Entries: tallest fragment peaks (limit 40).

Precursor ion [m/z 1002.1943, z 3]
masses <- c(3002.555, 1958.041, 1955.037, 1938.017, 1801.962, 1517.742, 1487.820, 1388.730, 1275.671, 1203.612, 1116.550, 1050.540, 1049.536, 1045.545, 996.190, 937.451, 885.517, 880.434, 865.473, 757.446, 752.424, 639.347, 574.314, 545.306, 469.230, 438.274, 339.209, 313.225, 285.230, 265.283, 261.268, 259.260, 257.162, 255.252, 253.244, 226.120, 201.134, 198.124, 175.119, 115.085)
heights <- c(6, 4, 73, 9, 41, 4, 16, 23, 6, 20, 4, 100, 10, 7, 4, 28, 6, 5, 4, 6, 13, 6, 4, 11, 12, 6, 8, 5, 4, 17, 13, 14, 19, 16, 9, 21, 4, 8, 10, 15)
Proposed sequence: [TMTpro]-GTDSSQGIPQLVSNISAC[Carbamidomethyl]QVIAEAVR
Assignment confidence: strong, 90%
Next best: none in contention
Mods: a TMTpro tag on the N-terminus and carbamidomethylation on C18 | Monoisotopic mass: 3003.5620 Da | Precursor mass error: -0.3 ppm | Share of listed intensity explained: 73% | Protein match: T-complex protein 1 subunit eta (Cct7, A0A8C2LPX1) | Species: Cricetulus griseus | Neutral mass: 3003.561 Da
Peak labels: [(175.119, "y1"), (198.124, "internal PQ-CO"), (226.120, "internal PQ"), (257.162, "y2-NH3"), (438.274, "internal PQLV"), (545.306, "y5"), (639.347, "internal PQLVSN"), (757.446, "y7"), (865.473, "y16(2+)"), (880.434, "b6"), (885.517, "y8"), (937.451, "b7"), (996.190, "precursor-H2O(3+)"), (1045.545, "y9"), (1050.540, "b8"), (1203.612, "y11"), (1275.671, "b10"), (1388.730, "b11"), (1487.820, "b12"), (1801.962, "b15"), (1938.017, "y18-NH3"), (1955.037, "y18")]

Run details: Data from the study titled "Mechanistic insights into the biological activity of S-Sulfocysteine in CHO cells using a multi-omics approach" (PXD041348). Sample species: Cricetulus griseus. Recorded for this sample: run type: fraction series; strain: CHO-K1 GS; material: cells; extract: tryptic peptides, high pH reversed-phase fraction; fraction: fraction 3. The digestion used trypsin. The mass spectrometer was timsTOF Pro.